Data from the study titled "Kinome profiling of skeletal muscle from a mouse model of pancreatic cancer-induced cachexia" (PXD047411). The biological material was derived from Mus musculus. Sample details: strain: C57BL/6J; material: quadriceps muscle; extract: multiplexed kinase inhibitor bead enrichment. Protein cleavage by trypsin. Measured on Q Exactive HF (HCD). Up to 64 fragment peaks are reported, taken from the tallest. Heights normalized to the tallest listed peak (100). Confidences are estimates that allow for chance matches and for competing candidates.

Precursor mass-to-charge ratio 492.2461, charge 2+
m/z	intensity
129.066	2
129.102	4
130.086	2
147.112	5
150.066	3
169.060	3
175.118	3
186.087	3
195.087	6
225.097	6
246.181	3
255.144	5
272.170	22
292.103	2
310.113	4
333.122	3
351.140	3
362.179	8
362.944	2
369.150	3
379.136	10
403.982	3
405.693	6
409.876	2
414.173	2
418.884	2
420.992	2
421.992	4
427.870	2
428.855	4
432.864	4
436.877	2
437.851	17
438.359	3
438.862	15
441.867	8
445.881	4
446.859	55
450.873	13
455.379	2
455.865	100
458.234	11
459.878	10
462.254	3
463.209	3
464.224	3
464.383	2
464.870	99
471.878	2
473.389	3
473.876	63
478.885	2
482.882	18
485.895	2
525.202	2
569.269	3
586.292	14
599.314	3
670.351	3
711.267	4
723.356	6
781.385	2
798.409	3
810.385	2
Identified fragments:
y1-H2O	129.102
y1-NH3	130.086
y1	147.112
b2-NH3	169.060
b2	186.087
y2	246.181
y4	462.254
y5	599.314
y6	670.351
y7-NH3	781.385
y7	798.409
Sequence: GQQAHSEVK, 90%
Precursor mass error: -5.6 ppm
Share of listed intensity explained: 6%
Bonds covered: 6 of 8
Order not fixed by the main ion series: G1-Q2, S6-E7